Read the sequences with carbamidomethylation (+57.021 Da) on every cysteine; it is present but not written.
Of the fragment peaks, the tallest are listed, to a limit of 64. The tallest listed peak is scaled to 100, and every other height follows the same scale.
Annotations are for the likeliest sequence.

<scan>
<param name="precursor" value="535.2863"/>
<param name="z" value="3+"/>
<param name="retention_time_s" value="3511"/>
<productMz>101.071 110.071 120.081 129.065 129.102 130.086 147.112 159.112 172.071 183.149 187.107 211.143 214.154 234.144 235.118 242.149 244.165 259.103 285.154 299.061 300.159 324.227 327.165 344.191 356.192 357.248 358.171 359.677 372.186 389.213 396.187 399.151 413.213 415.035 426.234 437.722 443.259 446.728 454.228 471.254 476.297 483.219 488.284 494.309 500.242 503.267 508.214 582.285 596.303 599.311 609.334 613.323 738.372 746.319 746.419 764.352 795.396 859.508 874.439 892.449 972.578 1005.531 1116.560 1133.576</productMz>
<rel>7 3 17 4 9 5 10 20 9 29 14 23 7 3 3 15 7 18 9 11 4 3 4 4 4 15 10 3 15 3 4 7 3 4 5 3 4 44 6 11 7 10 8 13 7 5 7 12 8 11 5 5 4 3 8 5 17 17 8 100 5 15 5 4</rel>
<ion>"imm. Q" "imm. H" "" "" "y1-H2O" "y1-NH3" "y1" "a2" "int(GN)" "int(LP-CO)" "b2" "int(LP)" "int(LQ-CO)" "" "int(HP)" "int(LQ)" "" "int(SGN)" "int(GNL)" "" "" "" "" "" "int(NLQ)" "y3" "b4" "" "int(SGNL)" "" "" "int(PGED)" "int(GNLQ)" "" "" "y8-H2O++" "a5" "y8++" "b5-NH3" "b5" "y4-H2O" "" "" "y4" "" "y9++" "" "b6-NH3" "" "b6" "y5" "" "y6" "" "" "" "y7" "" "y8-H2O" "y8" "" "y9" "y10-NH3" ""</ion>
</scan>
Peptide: VSGNLQLPGEDHPLK
Posterior probability: 0.99
Modified residues: none
Theoretical neutral mass: 1602.8366 Da
Precursor mass error: +0.3 ppm
Share of listed intensity explained: 76%
Cleavages seen: 11 of 14
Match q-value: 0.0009
Measured neutral mass: 1602.837 Da
Residues whose order the peaks leave open: V1-S2, G3-N4, P13-L14

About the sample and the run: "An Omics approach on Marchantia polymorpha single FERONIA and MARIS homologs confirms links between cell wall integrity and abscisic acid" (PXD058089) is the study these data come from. The sample comes from Marchantia polymorpha. Sample details: run type: fraction series; material: thallus with rhizoids; pooled conditions: Tak-1, Tak-2, Mpfer-1, Mpmri-1; extract: strong cation exchange fractionation; fraction: SCX fraction 7. Protein cleavage by trypsin. Precursors were fragmented using HCD; instrument: Q Exactive Plus.